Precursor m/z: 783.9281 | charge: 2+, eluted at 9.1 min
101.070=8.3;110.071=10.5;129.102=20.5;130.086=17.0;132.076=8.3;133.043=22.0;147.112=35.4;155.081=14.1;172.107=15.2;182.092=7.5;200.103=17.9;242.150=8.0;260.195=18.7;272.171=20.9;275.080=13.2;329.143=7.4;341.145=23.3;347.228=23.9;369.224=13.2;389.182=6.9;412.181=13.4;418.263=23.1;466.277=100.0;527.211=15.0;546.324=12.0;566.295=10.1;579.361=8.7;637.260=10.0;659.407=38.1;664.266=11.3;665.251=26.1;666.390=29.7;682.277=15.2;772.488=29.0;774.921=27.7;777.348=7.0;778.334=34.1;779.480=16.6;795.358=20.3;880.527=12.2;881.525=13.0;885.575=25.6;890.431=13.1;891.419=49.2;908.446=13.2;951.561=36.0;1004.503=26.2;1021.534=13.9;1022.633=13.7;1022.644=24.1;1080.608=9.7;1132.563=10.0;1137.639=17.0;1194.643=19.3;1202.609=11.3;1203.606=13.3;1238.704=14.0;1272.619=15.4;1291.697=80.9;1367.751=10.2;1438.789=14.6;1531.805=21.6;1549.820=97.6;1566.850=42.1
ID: QAETDHLILQASLK - 80%; or QAETDHLLLQASLK - 20%
The I/L forms fit the peaks equally well.
Neutral mass: 1565.842 Da
Ion assignments, taking the likeliest candidate: a1 (101.070), H immonium (110.071), y1-18 (129.102), y1-17 (130.086), y1 (147.112), a2 (172.107), b2-18 (182.092), b2 (200.103), int. LQ (242.150), y2 (260.195), b3 (329.143), y3 (347.228), b7-18(2+) (389.182), b4-18 (412.181), y4 (418.263), b5-18 (527.211), y5 (546.324), b10-18(2+) (566.295), y6 (659.407), b6-18 (664.266), b6-17 (665.251), b6 (682.277), y7 (772.488), parent-18(2+) (774.921), b7-18 (777.348), b7-17 (778.334), b7 (795.358), y8 (885.575), b8-18 (890.431), b8-17 (891.419), b8 (908.446), b9-17 (1004.503), b9 (1021.534), y9 (1022.633), b10-17 (1132.563), b11-18 (1202.609), b11-17 (1203.606), y11 (1238.704), y12 (1367.751), y13 (1438.789), parent (1566.850)

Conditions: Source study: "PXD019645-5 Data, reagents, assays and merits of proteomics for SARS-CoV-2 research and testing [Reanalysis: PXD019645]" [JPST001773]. The enzyme used for digestion was trypsin. The instrument was Orbitrap Fusion Lumos.